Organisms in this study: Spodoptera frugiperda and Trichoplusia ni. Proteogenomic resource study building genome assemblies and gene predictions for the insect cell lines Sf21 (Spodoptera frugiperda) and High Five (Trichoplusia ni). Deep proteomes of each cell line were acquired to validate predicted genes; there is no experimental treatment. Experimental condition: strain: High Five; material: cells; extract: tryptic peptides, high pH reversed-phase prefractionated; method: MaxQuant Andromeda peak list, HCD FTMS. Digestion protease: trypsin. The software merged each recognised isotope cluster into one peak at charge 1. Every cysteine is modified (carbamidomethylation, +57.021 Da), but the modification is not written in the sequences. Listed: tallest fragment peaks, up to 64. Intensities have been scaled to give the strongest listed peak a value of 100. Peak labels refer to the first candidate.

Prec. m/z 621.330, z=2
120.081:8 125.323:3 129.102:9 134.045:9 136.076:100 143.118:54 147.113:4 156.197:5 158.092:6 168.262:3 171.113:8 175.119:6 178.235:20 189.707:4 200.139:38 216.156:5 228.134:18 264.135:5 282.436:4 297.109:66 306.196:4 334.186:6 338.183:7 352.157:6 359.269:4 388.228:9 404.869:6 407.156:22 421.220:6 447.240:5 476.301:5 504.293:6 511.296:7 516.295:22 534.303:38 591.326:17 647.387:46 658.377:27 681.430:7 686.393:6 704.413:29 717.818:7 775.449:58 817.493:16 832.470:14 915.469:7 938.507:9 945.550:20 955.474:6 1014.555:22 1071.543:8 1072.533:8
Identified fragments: y1 +D (134.045); y2 +Y (297.109); y9 (1071.543); b2 +GI (171.113); b5 +PVH (504.293); b6 +S (591.326); b7 +L (704.413); b8 +I (817.493); b9 +Q (945.550); y3-H2O (407.156); b7-H2O (686.393); a2 (143.118); a5 (476.301); internal PVH (334.186); internal HSL (338.183); internal PVHS (421.220); internal PVHSL (534.303); internal PVHSLI (647.387); immonium Y (136.076)
Rank 1: GIPVHSLIQYD, probability 0.99
Modifications: none | Formula: C57H88N14O17 | From protein: Adenine phosphoribosyltransferase (LOC113495849, A0A7E5VQS3) | Position in protein: 173-183 | Organism: Trichoplusia ni | Residues whose order the peaks leave open: G1-I2, P3-H5